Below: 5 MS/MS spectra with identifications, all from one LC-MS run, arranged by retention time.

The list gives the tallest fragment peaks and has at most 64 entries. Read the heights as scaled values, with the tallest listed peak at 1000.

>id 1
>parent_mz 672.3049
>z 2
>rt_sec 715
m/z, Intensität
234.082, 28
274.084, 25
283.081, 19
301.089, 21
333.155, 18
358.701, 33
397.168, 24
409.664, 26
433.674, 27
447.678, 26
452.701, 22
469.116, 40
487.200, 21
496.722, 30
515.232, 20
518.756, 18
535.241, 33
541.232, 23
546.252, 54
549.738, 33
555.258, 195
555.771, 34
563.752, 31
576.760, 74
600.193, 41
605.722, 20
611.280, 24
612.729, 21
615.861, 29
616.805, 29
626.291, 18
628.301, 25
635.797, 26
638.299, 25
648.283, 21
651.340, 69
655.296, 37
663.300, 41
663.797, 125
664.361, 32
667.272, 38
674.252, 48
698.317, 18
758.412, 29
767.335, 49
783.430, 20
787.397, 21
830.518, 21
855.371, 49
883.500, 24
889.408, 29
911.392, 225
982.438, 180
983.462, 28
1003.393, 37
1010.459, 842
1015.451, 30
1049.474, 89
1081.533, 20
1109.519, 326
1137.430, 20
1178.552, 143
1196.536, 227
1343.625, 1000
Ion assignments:
- 767.335: b8+
- 911.392: b10+ +SG
- 1010.459: b11+ +V
- 1109.519: b12+ +V
- 555.258: b12++
- 1196.536: b13+ +S
- 496.722: b11-H2O++
- 546.252: b12-H2O++
- 1178.552: b13-H2O+
- 1081.533: a12+
- 663.300: precursor-H2O++
- 663.797: precursor-NH3++
Sequence: TDHVAAGDSGVVSE
Confidence: highly likely
PTMs: none
Residues the ladder does not order: T1-D8, S9-G10

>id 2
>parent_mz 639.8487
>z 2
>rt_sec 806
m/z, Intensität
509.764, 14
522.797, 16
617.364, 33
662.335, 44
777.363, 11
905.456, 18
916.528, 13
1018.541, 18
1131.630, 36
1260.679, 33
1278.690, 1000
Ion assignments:
- 662.335: y6+
- 777.363: y7+ +D
- 905.456: y8+ +K
- 1018.541: y9+ +L
- 617.364: b5+
- 1131.630: b10+
- 1278.690: precursor+
Sequence: FLLKDPTTKSE
Confidence: highly likely
PTMs: none
Residues the ladder does not order: F1-L2, P6-S10

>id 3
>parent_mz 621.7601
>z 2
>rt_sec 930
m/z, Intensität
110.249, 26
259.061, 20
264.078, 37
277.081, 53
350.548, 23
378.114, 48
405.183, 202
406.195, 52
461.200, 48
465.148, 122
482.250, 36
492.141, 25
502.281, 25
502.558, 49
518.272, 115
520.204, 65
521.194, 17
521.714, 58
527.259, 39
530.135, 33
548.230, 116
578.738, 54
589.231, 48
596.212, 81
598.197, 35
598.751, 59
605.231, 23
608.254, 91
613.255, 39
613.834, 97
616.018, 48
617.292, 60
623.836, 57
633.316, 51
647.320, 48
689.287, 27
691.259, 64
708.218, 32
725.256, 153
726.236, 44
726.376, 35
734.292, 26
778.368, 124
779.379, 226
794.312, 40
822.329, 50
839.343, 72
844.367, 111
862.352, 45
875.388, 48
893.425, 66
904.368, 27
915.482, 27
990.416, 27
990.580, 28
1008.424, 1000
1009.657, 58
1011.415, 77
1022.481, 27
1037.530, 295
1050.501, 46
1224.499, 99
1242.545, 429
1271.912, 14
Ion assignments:
- 518.272: y4+
- 647.320: y5+ +E
- 778.368: y6+ +M
- 1008.424: y8+ +DD
- 596.212: b5+
- 725.256: b6+ +E
- 548.230: b9++ +LKE
- 875.388: y7-H2O+
- 990.416: y8-H2O+
- 613.255: precursor-NH3++
Sequence: SFDDMELKEE
Confidence: almost certain
PTMs: none
Residues the ladder does not order: S1-F2, L7-E9

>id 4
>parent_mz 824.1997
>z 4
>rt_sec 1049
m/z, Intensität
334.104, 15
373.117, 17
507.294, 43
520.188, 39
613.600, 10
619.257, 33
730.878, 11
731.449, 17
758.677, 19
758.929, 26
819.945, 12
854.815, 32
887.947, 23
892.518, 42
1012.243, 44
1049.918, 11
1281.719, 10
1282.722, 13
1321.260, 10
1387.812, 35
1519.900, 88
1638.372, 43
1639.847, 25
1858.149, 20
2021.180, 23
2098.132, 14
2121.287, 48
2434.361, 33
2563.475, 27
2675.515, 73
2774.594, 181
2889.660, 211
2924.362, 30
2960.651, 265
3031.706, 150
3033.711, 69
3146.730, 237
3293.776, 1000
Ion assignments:
- 520.188: y5+
- 619.257: y6+ +V
- 887.947: y16++
- 1519.900: b13+
- 507.294: b13+++
- 1858.149: b16+ +PKL
- 2021.180: b17+ +Y
- 2434.361: b21+
- 1281.719: b22++ +Q
- 854.815: b22+++
- 2675.515: b23+ +L
- 892.518: b23+++
- 2774.594: b24+ +V
- 1387.812: b24++
- 2889.660: b25+ +D
- 2960.651: b26+ +A
- 3031.706: b27+ +A
- 3146.730: b28+ +D
- 819.945: precursor-NH3++++
- 3293.776: precursor+
Sequence: LRTRIEPIPKTVDPKLYVADQQLVDAADE
Confidence: highly likely
PTMs: none
Residues the ladder does not order: L1-D13, P14-L16, V18-Q21

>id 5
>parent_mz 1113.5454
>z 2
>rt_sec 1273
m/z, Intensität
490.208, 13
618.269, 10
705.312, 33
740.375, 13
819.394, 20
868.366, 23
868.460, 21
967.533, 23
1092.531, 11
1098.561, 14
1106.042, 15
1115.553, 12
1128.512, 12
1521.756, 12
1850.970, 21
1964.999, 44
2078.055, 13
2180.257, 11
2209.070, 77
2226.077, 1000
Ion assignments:
- 490.208: y4+
- 618.269: y5+ +Q
- 705.312: y6+ +S
- 868.366: y7+ +Y
- 1128.512: y9+ +FL
- 868.460: b7+
- 967.533: b8+ +V
- 1098.561: b9+ +M
- 1964.999: b16+
- 2226.077: precursor+
Sequence: LQDRVQQVMFLYSQLDNE
Confidence: highly likely
PTMs: none
Residues the ladder does not order: L1-Q7, F10-L11, L15-D16, N17-E18

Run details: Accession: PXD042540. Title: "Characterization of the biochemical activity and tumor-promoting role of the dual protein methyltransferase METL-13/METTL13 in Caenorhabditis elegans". The sample derives from Caenorhabditis elegans. Mixed-stage worm extracts; EEF-1A enriched on strong cation exchange spin columns, gel band (~50 kDa) excised, in-gel chymotrypsin or Glu-C digestion, C18 desalting; nanoLC-MS/MS on Q Exactive or timsTOF Pro. Proteolytic enzyme: Glu-C.